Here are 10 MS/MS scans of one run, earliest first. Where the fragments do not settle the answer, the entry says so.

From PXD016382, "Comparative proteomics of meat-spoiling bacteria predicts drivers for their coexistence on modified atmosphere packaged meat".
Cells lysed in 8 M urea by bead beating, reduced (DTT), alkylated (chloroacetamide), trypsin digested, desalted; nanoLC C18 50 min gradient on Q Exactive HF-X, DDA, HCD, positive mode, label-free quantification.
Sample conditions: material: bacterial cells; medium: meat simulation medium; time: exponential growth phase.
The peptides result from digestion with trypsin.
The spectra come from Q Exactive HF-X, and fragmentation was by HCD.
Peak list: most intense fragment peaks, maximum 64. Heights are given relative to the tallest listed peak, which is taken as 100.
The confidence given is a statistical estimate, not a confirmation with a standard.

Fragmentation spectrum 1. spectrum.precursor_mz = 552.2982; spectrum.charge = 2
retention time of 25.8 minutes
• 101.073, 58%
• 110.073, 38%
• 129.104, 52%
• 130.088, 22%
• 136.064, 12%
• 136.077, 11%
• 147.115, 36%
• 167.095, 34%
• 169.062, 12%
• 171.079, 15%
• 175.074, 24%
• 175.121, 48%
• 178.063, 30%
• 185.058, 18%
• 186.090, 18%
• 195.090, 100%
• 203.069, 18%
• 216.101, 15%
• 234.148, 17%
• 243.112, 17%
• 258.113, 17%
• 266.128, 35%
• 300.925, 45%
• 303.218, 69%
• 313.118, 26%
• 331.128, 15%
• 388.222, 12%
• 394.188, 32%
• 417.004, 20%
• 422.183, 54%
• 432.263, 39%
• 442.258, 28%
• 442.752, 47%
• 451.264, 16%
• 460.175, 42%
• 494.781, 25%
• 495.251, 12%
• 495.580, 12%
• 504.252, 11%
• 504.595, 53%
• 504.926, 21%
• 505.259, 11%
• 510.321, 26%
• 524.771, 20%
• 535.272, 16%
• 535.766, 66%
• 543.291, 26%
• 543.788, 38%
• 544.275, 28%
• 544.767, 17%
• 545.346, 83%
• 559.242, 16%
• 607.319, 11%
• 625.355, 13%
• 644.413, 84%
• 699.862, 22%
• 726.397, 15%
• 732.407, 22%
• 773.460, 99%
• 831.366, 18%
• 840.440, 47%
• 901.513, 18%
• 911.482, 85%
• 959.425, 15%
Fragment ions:
y6: 773.460
y5: 644.413
y4: 545.346
y2: 303.218
imm(Q): 101.073
y1: 175.121
y7-17^2: 442.752
b4: 460.175
y3: 432.263
parent-17^2: 543.788
y7-18^2: 442.258
parent-18^2: 543.291
b3-18: 313.118
y8^2: 494.781
a2: 175.074
b2: 203.069
y7: 901.513
b2-18: 185.058
y7^2: 451.264
b5: 559.242
b3: 331.128
Candidate: DSQEVIEKR
Reliability: near certain
Alternative assignments: none
Theoretical neutral mass: 1102.5619 Da
Explained intensity: 41%
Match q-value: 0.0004
Source protein: Guanylate kinase (gmk, A0ABP2B8F2)
Precursor neutral mass: 1102.582 Da
Residues whose order the peaks leave open: none

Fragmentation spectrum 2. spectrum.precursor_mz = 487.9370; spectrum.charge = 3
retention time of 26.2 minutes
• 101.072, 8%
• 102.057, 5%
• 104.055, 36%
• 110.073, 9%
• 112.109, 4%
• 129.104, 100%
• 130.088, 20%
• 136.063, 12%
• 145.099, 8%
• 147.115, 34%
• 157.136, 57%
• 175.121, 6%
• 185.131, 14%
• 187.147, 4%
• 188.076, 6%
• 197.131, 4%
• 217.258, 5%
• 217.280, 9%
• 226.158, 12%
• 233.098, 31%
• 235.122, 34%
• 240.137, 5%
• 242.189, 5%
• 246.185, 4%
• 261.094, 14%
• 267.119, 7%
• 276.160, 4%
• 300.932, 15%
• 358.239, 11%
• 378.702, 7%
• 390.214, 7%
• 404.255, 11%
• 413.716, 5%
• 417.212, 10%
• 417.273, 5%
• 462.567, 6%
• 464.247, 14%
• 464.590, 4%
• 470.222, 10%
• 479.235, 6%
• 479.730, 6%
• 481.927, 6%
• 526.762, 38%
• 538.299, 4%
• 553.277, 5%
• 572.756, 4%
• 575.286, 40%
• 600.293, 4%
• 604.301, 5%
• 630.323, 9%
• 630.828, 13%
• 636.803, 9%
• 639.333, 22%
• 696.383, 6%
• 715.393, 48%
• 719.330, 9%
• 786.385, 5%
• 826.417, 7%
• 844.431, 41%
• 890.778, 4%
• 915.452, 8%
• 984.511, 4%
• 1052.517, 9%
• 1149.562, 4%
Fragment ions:
y1-18: 129.104
a2: 157.136
y10^2: 575.286
y9^2: 526.762
y1: 147.115
y11^2: 639.333
y1-17: 130.088
b2: 185.131
y11-17^2: 630.828
imm(H): 110.073
y11-18^2: 630.323
y6: 719.330
y9: 1052.517
imm(Q): 101.072
y8: 915.452
parent-18^3: 481.927
imm(E): 102.057
y5: 604.301
y2: 276.160
b4-17^2: 197.131
y10: 1149.562
Candidate: ALKPHT(-h2o)LDAEQEK
Reliability: very likely
Alternative assignments: none
Theoretical neutral mass: 1460.7623 Da
Explained intensity: 48%
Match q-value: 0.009
Source protein: Oligopeptidase F (pepF, A0A9Q3XUF3)
Precursor neutral mass: 1460.789 Da
Residues whose order the peaks leave open: A1-L2, T6-L7, A9-Q11

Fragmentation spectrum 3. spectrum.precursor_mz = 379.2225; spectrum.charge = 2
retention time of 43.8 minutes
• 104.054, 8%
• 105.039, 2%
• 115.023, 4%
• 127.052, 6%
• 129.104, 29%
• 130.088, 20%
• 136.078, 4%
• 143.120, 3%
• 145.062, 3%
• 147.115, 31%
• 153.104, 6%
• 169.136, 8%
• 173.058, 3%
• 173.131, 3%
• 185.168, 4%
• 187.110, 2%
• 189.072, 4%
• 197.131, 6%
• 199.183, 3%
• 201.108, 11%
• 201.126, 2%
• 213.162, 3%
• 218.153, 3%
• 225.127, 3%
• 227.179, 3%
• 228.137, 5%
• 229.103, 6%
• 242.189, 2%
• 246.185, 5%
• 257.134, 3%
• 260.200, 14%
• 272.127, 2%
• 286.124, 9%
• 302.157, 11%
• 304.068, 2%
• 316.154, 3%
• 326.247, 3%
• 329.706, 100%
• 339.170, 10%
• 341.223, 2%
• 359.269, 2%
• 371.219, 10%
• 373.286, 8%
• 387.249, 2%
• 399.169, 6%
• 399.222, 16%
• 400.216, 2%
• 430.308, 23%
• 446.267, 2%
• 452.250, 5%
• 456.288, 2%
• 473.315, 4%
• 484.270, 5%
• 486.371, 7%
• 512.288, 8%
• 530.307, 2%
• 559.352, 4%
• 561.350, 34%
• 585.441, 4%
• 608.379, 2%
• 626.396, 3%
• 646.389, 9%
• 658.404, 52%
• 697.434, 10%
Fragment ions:
y1: 147.115
y1-18: 129.104
y1-17: 130.088
b3: 302.157
imm(M): 104.054
y2: 246.185
b2: 189.072
y6: 626.396
y3: 359.269
y4: 456.288
Candidate: MGLN(-nh3)LVK
Reliability: likely
Alternative assignments: none
Precursor neutral mass: 756.430 Da

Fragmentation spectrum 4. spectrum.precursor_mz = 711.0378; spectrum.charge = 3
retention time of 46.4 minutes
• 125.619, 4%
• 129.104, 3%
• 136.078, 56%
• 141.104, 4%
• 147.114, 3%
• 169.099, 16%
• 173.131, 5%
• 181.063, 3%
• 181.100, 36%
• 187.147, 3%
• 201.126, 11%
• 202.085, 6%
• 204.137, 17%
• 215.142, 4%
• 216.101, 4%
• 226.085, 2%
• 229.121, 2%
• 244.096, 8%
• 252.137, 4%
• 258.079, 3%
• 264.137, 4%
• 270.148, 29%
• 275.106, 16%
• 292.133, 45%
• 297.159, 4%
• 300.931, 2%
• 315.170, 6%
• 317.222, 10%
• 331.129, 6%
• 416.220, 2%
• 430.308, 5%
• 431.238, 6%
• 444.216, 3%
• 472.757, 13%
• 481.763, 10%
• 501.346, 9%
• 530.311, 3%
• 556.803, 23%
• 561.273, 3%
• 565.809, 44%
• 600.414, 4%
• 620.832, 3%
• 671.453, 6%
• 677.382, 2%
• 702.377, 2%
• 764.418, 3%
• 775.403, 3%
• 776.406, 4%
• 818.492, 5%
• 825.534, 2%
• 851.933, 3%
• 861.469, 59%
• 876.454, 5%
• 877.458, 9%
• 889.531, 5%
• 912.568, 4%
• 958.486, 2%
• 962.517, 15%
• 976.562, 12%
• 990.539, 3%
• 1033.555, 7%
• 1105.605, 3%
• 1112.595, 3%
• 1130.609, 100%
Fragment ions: nothing assigned
Candidate: no confident match
Precursor neutral mass: 2130.092 Da

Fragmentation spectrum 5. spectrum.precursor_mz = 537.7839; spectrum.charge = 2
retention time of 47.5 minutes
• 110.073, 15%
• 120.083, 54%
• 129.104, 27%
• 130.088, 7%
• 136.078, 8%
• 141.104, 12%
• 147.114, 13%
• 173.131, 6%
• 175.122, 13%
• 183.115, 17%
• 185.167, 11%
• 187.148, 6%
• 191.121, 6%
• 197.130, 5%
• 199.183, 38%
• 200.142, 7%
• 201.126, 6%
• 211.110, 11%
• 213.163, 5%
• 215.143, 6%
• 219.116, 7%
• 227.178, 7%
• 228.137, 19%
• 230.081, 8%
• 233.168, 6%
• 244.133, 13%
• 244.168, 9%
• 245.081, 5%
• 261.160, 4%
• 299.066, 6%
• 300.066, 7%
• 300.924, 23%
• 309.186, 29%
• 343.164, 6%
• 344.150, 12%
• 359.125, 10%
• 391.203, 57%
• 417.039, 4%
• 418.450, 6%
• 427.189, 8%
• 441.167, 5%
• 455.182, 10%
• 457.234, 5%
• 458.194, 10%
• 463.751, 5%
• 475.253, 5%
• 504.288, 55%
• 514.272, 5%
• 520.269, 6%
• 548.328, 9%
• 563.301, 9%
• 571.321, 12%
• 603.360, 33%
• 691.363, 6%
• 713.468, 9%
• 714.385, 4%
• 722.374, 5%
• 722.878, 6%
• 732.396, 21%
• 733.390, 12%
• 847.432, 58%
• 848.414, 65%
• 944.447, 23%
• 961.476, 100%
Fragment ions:
y8: 961.476
y7: 847.432
y3: 391.203
y4: 504.288
imm(F): 120.083
y5: 603.360
y1-18: 129.104
y8-17: 944.447
y6: 732.396
b2: 228.137
y1: 147.114
y2: 244.133
int DEV: 344.150
int VL-28: 185.167
b2-17: 211.110
int NDE: 359.125
b4-17: 455.182
int NDEV: 458.194
int ND: 230.081
a2: 200.142
y1-17: 130.088
b3: 343.164
int DE: 245.081
int VL: 213.163
int DEVL: 457.234
y6-18: 714.385
Candidate: INDEVLFD(-h2o)K
Reliability: very likely
Alternative assignments: none
Theoretical neutral mass: 1073.5393 Da
Explained intensity: 59%
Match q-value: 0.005
Source protein: Co-chaperonin GroES (groES, A0A9Q3SU41)
Precursor neutral mass: 1073.553 Da
Residues whose order the peaks leave open: none

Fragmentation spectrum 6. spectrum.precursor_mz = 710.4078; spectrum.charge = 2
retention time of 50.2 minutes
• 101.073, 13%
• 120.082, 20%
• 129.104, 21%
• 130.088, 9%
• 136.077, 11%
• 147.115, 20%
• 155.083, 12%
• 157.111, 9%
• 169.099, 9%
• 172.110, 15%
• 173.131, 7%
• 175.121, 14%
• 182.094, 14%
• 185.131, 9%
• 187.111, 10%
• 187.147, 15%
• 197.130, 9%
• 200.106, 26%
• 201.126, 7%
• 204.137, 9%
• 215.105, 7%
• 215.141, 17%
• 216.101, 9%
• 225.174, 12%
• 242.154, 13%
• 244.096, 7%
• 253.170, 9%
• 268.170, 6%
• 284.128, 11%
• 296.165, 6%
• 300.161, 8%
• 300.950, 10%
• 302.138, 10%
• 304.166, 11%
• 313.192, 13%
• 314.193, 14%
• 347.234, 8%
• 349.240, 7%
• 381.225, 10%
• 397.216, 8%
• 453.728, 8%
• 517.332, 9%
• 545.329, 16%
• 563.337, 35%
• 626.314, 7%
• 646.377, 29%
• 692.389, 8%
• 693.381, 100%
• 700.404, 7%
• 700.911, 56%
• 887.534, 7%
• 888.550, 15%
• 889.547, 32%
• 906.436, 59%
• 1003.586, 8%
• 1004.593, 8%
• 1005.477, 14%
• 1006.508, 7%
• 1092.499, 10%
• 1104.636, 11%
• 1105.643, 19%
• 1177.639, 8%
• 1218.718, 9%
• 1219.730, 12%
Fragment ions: nothing assigned
Candidate: no reliable match
Precursor neutral mass: 1418.801 Da

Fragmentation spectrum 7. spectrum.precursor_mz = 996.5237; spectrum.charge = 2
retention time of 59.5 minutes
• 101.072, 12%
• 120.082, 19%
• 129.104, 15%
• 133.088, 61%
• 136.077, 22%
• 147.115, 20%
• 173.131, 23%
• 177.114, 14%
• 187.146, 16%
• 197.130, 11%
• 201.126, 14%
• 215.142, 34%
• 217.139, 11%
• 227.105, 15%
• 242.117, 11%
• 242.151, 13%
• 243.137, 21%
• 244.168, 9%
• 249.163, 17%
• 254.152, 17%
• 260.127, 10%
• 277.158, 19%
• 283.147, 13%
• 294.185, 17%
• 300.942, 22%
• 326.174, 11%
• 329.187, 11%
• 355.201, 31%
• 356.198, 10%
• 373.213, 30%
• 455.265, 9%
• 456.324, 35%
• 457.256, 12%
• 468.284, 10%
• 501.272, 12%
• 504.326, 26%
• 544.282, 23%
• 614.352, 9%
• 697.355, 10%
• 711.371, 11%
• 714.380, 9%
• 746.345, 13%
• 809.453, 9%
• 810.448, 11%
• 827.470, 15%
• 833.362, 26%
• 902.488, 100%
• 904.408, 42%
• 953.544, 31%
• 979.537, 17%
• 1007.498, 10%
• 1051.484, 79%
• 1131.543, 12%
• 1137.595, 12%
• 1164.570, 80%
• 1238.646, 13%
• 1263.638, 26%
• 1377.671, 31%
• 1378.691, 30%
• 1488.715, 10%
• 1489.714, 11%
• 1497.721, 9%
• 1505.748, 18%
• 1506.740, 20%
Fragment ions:
y10: 1164.570
y9: 1051.484
y8: 904.408
b2: 215.142
y12: 1377.671
b4-18: 355.201
b4: 373.213
y7: 833.362
y11: 1263.638
y4: 544.282
imm(Y): 136.077
y13 M+1: 1506.740
y1: 147.115
y2-17: 277.158
imm(F): 120.082
y13: 1505.748
b3-18: 254.152
y2: 294.185
a2: 187.146
b8: 827.470
y1-18: 129.104
int LQ: 242.151
y6: 746.345
y3: 457.256
imm(Q): 101.072
y13-17 M+1: 1489.714
b7-17: 711.371
b2-18: 197.130
int TGT-18: 242.117
b8-17: 810.448
b5-18: 468.284
int TGT: 260.127
int LQN: 356.198
y13-17: 1488.715
b6: 614.352
b8-18: 809.453
int LQNV: 455.265
a3: 244.168
Candidate: ITGTLQNVIFASSDSYFK with an M+1 precursor
Reliability: near certain
Alternative assignments: none
Theoretical neutral mass: 1990.0048 Da
Explained intensity: 58%
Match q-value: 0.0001
Precursor neutral mass: 1991.033 Da (M+1 peak)
Residues whose order the peaks leave open: I1-T2, G3-T4, S13-D14

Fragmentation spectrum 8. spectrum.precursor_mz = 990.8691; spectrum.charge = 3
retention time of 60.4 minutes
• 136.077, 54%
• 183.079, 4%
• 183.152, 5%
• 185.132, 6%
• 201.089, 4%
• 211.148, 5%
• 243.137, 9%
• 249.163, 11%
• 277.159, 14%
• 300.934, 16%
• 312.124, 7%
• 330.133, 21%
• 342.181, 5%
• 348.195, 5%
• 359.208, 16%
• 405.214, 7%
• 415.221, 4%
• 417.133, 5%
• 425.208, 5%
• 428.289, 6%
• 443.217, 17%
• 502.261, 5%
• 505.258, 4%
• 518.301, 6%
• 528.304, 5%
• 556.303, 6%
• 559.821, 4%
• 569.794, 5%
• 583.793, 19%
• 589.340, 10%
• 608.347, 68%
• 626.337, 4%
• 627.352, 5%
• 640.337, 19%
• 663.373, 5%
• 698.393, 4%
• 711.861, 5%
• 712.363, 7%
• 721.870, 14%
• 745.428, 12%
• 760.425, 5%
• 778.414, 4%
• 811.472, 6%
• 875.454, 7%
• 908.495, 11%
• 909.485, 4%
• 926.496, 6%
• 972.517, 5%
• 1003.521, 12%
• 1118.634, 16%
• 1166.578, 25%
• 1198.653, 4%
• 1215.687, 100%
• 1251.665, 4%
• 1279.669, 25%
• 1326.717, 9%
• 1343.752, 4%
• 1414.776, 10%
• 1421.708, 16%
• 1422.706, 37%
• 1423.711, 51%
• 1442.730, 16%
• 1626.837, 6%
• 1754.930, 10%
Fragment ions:
y12: 1215.687
y12^2: 608.347
imm(Y): 136.077
b10: 1166.578
b11: 1279.669
b11^2: 640.337
b10^2: 583.793
b12: 1442.730
y11: 1118.634
b12^2: 721.870
int YI: 277.159
y8: 745.428
b9: 1003.521
y9: 908.495
int YI-28: 249.163
b15: 1754.930
y6: 589.340
y14: 1414.776
y13-17: 1326.717
b7: 875.454
y4: 405.214
y5: 518.301
b16^2: 926.496
int IA: 185.132
y13-18^2: 663.373
int PL-28: 183.152
b6: 760.425
y3: 348.195
b9^2: 502.261
int PL: 211.148
y11^2: 559.821
b13^2: 778.414
y12-17: 1198.653
y13: 1343.752
a11: 1251.665
Candidate: YMRPLVDAGYIYIAQPPLYGVALGNSK with an M+1 precursor
Reliability: near certain
Alternative assignments: none
Theoretical neutral mass: 2968.5521 Da
Explained intensity: 65%
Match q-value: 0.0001
Precursor neutral mass: 2969.585 Da (M+1 peak)
Residues whose order the peaks leave open: Y1-V6, A8-G9, P17-L18, G20-V21, N25-K27

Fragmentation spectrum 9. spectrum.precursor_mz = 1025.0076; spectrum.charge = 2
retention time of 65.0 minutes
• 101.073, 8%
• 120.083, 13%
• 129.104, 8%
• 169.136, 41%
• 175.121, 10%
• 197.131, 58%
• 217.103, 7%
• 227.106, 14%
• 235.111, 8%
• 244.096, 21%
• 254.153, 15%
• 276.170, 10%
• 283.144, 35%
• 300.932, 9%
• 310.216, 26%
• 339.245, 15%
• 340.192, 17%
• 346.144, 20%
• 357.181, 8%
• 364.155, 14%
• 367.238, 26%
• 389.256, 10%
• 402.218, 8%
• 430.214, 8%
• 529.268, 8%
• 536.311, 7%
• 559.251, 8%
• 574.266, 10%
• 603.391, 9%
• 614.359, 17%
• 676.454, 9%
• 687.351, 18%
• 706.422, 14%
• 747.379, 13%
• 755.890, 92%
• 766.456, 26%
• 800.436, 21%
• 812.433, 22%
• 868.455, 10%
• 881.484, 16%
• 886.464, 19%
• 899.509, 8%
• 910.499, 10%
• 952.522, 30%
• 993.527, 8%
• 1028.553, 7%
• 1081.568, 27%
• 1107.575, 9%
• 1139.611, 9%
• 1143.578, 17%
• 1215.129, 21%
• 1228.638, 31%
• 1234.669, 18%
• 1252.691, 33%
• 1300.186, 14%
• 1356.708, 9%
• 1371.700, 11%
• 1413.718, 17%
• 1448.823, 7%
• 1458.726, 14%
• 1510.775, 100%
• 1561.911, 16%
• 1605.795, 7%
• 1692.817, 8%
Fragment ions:
b3: 244.096
y8: 800.436
y7: 687.351
y11: 1143.578
y14: 1458.726
imm(F): 120.083
y13: 1371.700
y1: 175.121
y2: 276.170
y6: 574.266
y16: 1692.817
y4-18: 402.218
b4: 357.181
y9: 899.509
y10: 1028.553
y15: 1605.795
Candidate: DAGLSFSDIDEVILN(-nh3)GGSTR
Reliability: likely
Alternative assignments: none
Precursor neutral mass: 2048.001 Da

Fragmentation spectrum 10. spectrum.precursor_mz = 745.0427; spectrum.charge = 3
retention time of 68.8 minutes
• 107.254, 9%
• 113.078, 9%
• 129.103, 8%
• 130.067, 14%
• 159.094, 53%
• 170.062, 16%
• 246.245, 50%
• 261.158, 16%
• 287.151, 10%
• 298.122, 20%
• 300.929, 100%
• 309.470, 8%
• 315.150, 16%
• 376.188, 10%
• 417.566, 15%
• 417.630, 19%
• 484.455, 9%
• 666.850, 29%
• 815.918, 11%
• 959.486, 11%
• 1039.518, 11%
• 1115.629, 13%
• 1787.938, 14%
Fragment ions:
imm(W): 159.094
b2-17: 298.122
b2: 315.150
y2: 261.158
y9: 1039.518
y3: 376.188
a2: 287.151
y1-18: 129.103
Candidate: WQWTGFAAMLHDIANLDNK with an M+2 precursor
Reliability: toss-up
Alternative assignments: none
Precursor neutral mass: 2232.106 Da (M+2 peak)